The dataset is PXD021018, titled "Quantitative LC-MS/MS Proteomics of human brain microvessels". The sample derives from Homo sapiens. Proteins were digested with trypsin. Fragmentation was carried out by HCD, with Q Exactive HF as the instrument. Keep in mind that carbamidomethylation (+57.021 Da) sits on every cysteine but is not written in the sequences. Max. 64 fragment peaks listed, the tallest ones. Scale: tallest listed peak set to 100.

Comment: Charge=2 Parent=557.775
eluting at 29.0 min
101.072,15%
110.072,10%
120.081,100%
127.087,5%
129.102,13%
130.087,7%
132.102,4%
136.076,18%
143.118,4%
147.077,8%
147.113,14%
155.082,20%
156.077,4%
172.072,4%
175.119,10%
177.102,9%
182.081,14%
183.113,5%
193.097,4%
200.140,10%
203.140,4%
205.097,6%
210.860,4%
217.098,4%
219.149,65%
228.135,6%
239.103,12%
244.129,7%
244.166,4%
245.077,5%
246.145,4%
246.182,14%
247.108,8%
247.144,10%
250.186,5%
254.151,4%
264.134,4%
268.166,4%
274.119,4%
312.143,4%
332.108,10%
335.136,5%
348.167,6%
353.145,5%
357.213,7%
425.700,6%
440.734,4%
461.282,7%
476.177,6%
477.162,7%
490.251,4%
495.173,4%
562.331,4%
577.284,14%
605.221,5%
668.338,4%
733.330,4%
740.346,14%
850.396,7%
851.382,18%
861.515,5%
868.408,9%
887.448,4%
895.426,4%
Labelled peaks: 147.113 = y1 +K; 246.182 = y2 +V; 490.251 = y4 +DE; 577.284 = y5 +S; 740.346 = y6 +Y; 868.408 = y7 +Q; 247.144 = b2 +FV; 129.102 = y1-H2O; 130.087 = y1-NH3; 357.213 = y3-H2O; 850.396 = y7-H2O; 851.382 = y7-NH3; 425.700 = y7-H2O++; 219.149 = a2; 200.140 = int. VQ-CO; 228.135 = int. VQ; 245.077 = int. DE; 332.108 = int. SDE; 495.173 = int. YSDE; 101.072 = imm Q; 120.081 = imm F; 136.076 = imm Y
Match: FVQYSDEVK
Est. probability: 0.99
Other contenders: nothing close
Modifications: none
Chemical formula: C51H75N11O17
Theoretical neutral mass: 1113.5342 Da
Matched intensity: 60%
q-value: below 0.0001
Source protein: Collagen alpha-1(XII) chain (COL12A1, Q99715)
Position in protein: 2365-2373
Taxon: Homo sapiens
Precursor neutral mass: 1113.535 Da
Order not fixed by the main ion series: F1-V2, D6-E7